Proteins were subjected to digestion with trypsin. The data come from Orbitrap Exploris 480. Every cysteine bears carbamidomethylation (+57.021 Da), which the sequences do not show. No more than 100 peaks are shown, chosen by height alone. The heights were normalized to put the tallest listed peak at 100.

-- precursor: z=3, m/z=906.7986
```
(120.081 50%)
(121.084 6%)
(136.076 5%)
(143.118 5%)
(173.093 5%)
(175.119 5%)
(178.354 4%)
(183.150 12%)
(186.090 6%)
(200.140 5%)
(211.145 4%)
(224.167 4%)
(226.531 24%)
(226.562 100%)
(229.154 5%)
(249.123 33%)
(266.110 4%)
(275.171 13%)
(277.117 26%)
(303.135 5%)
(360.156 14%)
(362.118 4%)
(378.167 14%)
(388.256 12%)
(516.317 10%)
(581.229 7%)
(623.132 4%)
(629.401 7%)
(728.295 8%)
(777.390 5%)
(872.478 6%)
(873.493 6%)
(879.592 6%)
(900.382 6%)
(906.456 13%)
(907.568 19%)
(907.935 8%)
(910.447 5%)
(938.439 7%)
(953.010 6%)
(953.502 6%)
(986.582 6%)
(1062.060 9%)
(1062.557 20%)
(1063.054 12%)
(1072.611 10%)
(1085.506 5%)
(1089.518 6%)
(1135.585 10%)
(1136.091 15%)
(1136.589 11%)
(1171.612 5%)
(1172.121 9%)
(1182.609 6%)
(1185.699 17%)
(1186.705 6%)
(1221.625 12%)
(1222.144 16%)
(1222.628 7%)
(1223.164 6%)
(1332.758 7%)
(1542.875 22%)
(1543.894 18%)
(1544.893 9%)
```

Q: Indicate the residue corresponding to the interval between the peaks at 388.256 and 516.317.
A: Gap: 128.061 | Match: glutamine (Q) | Residue mass: 128.059

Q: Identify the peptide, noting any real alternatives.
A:
1) FETAFAEEGGHPIFLSIQDIQLGAK	99%

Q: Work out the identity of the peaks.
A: 120.081 (immonium F), 121.084 (immonium F 13C), 173.093 (TA internal), 183.150 (PI-CO internal), 200.140 (y2-H2O), 211.145 (PI internal), 249.123 (a2), 275.171 (y3), 277.117 (b2), 360.156 (b3-H2O), 378.167 (b3), 388.256 (y4), 516.317 (y5), 629.401 (y6), 872.478 (y8), 953.010 (y18-H2O^2), 1062.060 (y20^2), 1062.557 (y20^2 13C), 1063.054 (y20^2 13C2), 1072.611 (y10), 1135.585 (y21^2), 1136.091 (y21^2 13C), 1136.589 (y21^2 13C2), 1185.699 (y11), 1186.705 (y11 13C), 1221.625 (y23^2), 1332.758 (y12), 1542.875 (y14)

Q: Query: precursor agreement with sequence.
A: Expected m/z 906.7973; deviation +1.4 ppm.

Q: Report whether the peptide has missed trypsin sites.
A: None were missed.

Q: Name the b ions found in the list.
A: b2 and b3.

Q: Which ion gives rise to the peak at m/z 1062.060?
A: That peak, m/z 1062.060, is y20^2: the last 20 residues (AEEGGHPIFLSIQDIQLGAK), charge 2+.